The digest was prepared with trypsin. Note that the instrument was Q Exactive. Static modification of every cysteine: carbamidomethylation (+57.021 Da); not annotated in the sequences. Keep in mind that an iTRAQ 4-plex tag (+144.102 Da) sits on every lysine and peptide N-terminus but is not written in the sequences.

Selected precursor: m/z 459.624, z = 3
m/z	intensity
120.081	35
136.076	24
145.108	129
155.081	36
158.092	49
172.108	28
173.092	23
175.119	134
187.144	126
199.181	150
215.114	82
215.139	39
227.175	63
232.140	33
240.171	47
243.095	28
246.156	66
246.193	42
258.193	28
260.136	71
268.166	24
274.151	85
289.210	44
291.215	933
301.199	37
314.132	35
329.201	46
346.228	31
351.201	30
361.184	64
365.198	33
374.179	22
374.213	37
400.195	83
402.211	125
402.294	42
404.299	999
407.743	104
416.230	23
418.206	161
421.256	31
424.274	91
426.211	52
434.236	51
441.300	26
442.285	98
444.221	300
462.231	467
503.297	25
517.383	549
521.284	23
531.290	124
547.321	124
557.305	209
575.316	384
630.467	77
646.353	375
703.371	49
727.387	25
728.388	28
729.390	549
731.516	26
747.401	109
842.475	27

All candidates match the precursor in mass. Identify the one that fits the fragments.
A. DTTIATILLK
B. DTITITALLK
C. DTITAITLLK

DTTIATILLK, choice A.

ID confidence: near certain
Labelled peaks: 404.299 is y2, 291.215 is y1, 729.390 is b6-H2O, 517.383 is y3, 462.231 is b3, 575.316 is b4, 646.353 is b5, 444.221 is b3-H2O, 557.305 is b4-H2O, 199.181 is internal-IL-CO, 145.108 is whole tag, 187.144 is internal-TI-CO, 547.321 is a4, 747.401 is b6, 630.467 is y4, 260.136 is b1, 361.184 is b2, 227.175 is internal-IL, 434.236 is a3, 215.139 is internal-TI, 155.081 is internal-AT-H2O, 232.140 is a1, 842.475 is b7-H2O, 731.516 is y5, 173.092 is internal-AT